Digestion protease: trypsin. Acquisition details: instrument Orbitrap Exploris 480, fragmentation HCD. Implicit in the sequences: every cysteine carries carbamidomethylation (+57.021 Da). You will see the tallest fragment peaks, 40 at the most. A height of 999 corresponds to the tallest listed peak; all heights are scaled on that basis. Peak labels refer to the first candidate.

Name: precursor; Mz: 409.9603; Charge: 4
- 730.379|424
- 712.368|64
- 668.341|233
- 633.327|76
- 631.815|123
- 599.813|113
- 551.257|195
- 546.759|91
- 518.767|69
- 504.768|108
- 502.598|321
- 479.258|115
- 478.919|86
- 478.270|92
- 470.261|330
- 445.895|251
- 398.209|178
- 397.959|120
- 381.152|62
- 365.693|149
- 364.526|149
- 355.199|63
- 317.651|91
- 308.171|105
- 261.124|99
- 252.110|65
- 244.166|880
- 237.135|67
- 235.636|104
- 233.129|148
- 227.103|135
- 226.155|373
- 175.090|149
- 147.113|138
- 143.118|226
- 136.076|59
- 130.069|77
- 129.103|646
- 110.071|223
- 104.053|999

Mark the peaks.
147.113 (y1 +K), 244.166 (y2 +P), 470.261 (y4 +PE), 235.636 (y4²⁺), 633.327 (y5 +Y), 730.379 (y6 +P), 365.693 (y6²⁺), 478.270 (y8²⁺ +PK), 599.813 (y10²⁺ +NE), 668.341 (y11²⁺ +H), 445.895 (y11³⁺), 478.919 (y12³⁺ +V), 502.598 (y13³⁺ +A), 129.103 (y1-H2O), 226.155 (y2-H2O), 355.199 (y3-H2O), 712.368 (y6-H2O), 175.090 (a2), 227.103 (int(EP)), 233.129 (int(PY-CO)), 237.135 (int(VH)), 252.110 (int(HN)), 261.124 (int(PY)), 308.171 (int(AVH)), 381.152 (int(HNE)), 104.053 (imm. M), 110.071 (imm. H), 136.076 (imm. Y), 479.258 (y12³⁺+i)

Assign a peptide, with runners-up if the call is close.
MAVHNEPKPYPEPK
Posterior probability: 99%
Runners-up: n/a

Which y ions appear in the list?
y1, y2, y4, y5, y6, y8, y10, y11, y12 and y13.

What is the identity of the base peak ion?
m/z: 104.053 | Ion: imm. M | Description: the immonium ion of methionine

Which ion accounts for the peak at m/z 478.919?
m/z 478.919: y12³⁺, the last 12 residues (VHNEPKPYPEPK), charge 3+.